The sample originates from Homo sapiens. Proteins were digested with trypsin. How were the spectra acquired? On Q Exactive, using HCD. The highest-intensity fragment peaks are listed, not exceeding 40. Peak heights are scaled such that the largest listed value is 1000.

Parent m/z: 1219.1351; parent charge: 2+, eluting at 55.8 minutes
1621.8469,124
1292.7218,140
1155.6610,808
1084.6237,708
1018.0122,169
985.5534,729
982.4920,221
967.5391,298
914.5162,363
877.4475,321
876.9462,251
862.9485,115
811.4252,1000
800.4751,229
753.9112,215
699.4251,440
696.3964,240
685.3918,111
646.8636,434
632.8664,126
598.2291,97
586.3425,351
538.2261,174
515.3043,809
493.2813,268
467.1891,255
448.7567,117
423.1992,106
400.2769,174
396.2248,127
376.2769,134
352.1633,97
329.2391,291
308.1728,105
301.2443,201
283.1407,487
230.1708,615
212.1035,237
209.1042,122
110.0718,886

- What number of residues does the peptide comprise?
  22 residues long.

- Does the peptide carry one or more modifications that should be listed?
  Yes. Modification(s): a TMT 6/10/11-plex tag on the N-terminus.

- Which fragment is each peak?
  y7 685.3918, b1 +[+229.1629]-V 329.2391, b2 +A 400.2769, b3 +D 515.3043, b4 +A 586.3425, b5 +L 699.4251, b6 +T 800.4751, b7 +N 914.5162, b8 +A 985.5534, b9 +V 1084.6237, b10 +A 1155.6610, b11 +H 1292.7218, b11^2 646.8636, b12^2 +V 696.3964, b13^2 +D 753.9112, b14 +D 1621.8469, b14^2 811.4252, b15^2 +M 876.9462, b17^2 +PN 982.4920, b18^2 +A 1018.0122, b8-18 967.5391, a1 301.2443, internal-AH 209.1042, internal-PN 212.1035, internal-PNA 283.1407, internal-VAH 308.1728, internal-HVD 352.1633, internal-PNAL 396.2248, internal-AHVD 423.1992, internal-HVDD 467.1891, immonium H 110.0718, tag ion 230.1708, b15^2+i 877.4475

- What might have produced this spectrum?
  [+229.1629]-VADALTNAVAHVDDMPNALSAL (confidence 0.99)

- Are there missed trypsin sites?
  No.

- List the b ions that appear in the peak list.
  b1, b2, b3, b4, b5, b6, b7, b8, b9, b10, b11, b12, b13, b14, b15, b17 and b18.

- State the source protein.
  Hemoglobin subunit alpha (HBA1, P69905), residues 63 to 84.

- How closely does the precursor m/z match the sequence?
  The calculated m/z is 1219.1334, so the error is +1.4 ppm.